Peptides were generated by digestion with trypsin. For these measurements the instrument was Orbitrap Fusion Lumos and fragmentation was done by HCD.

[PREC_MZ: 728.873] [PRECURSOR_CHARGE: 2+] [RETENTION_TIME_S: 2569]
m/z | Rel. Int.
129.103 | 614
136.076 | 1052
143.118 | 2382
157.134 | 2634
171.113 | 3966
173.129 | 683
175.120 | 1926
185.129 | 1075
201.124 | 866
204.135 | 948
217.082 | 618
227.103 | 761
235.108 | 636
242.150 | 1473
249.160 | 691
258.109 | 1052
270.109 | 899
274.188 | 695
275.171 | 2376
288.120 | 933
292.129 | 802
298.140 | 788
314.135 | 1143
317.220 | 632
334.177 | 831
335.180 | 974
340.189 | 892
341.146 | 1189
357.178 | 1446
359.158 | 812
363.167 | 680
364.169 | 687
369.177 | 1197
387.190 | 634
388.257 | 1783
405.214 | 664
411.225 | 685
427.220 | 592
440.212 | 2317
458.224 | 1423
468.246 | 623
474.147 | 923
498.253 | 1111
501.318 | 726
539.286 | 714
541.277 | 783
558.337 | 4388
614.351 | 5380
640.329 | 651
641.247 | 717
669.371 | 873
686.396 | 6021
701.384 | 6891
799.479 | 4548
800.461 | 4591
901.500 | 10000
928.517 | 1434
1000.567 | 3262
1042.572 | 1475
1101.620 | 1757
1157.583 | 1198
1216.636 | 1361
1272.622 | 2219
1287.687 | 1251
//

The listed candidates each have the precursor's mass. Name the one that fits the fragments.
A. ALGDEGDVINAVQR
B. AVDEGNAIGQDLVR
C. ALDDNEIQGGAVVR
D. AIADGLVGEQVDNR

Option C. Matched ions (b and y): 6 for A, 5 for B, 10 for C and 3 for D.

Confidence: 99%
Assigned peaks: 175.120 y(1) | 274.188 y(2) | 501.318 y(5) | 558.337 y(6) | 686.396 y(7) | 799.479 y(8) | 928.517 y(9) | 1042.572 y(10) | 1272.622 y(12) | 185.129 b(2) | 669.371 y(7)-NH3 | 641.247 b(6)-NH3 | 157.134 a(2) | 474.147 DDNE internal
Probable second peptide in the scan: VAADTVTVSPEIAGK/2 at m/z 729.40, with 171.113 b(2) | 204.135 y(2) | 242.150 b(3) | 275.171 y(3) | 357.178 b(4) | 388.257 y(4) | 458.224 b(5) | 614.351 y(6) | 701.384 y(7) | 901.500 y(9) | 1000.567 y(10) | 1101.620 y(11) | 1287.687 y(13)